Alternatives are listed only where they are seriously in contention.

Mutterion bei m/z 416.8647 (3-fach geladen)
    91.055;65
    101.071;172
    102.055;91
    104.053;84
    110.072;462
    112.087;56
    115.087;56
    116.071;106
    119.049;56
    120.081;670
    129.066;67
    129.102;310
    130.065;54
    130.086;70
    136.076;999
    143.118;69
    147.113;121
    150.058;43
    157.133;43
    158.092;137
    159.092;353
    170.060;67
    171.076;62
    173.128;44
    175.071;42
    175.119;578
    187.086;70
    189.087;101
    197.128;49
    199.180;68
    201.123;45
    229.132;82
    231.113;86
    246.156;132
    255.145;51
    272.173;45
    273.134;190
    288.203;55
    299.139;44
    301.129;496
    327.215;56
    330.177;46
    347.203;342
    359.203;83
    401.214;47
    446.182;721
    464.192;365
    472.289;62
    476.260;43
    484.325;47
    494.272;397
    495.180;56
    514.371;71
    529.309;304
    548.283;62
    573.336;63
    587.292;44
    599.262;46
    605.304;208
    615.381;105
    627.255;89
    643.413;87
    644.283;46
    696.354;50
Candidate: HYYYQFTAR
How sure: high, 99%
Modifications: none | Error: -0.1 ppm | Share of listed intensity explained: 63% | Bonds covered: 7 of 8 | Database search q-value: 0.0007 | Precursor neutral mass: 1247.572 Da | Peptide ends: one end was not made by the enzyme
Annotated peaks: 136.076 is imm(Y), 446.182 is b3-H2O, 120.081 is imm(F), 175.119 is y1, 301.129 is b2, 110.072 is imm(H), 494.272 is y4, 464.192 is b3, 347.203 is y3, 605.304 is y5-NH3, 273.134 is a2, 101.071 is imm(Q), 158.092 is y1-NH3, 246.156 is y2, 627.255 is b4, 229.132 is y2-NH3, 112.087 is imm(R-NH3), 330.177 is y3-NH3, 599.262 is a4, 476.260 is y4-H2O

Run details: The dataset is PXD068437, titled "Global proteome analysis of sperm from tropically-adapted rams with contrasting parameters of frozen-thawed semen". The sample derives from Ovis aries. Label-free shotgun proteomics of sperm from tropically adapted hair rams classified as high or low semen freezability based on the loss of post-thaw motility. Each ram contributed two pooled sperm samples, from odd- and even-numbered collection days, each run in technical duplicate. The aim was to find proteins linked to sperm cryotolerance. Washed sperm lysed in urea buffer, acetone-precipitated, reduced with DTT, alkylated with iodoacetamide, trypsin digested, C18 desalted; nano-UHPLC C18 with 170 min gradient, Q Exactive Plus, positive-mode DDA top-20 HCD, technical duplicates. The sample: strain: hair sheep. Protease used: trypsin. Tandem mass spectra were obtained on Q Exactive Plus.